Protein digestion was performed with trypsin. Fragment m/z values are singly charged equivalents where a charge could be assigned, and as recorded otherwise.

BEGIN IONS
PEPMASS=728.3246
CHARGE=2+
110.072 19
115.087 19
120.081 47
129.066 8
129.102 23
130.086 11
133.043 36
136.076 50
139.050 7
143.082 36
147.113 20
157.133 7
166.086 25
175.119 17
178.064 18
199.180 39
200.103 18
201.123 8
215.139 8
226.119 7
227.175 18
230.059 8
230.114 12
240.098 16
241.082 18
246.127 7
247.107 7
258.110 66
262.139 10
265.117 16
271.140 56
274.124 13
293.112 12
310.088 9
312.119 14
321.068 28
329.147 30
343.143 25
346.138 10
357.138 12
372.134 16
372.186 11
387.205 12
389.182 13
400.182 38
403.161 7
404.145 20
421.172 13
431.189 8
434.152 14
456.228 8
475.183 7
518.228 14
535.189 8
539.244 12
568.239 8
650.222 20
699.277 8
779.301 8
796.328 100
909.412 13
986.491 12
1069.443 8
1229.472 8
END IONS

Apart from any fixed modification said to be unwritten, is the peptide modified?
Yes, namely carbamidomethylation on C3, carbamidomethylation on C4 and carbamidomethylation on C7.

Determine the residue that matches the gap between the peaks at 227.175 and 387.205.
Measured gap 160.030 versus residue mass 160.031: a match to cysteine (C) with carbamidomethylation.

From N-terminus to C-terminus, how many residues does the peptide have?
Peptide length = 11 residues.

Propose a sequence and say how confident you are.
ILC(cam)C(cam)IPC(cam)NYDK
Assignment confidence: 99%
Close rivals: none close

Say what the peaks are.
{"y(1)": 147.113, "y(2)": 262.139, "y(4)": 539.244, "y(5)": 699.277, "y(6)": 796.328, "y(7)": 909.412, "y(8)": 1069.443, "y(9)": 1229.472, "b(2)": 227.175, "b(3)": 387.205, "y(1)-H2O": 129.102, "y(1)-NH3": 130.086, "y(6)-NH3": 779.301, "a(2)": 199.180, "int PC(cam)N": 372.134, "int LC(cam)C(cam)": 434.152, "int PC(cam)NYD": 650.222, "imm. C(cam)": 133.043, "imm. Y": 136.076}

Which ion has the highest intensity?
m/z 796.328 is due to y(6), that is, the last 6 residues (PCNYDK), charge 1+.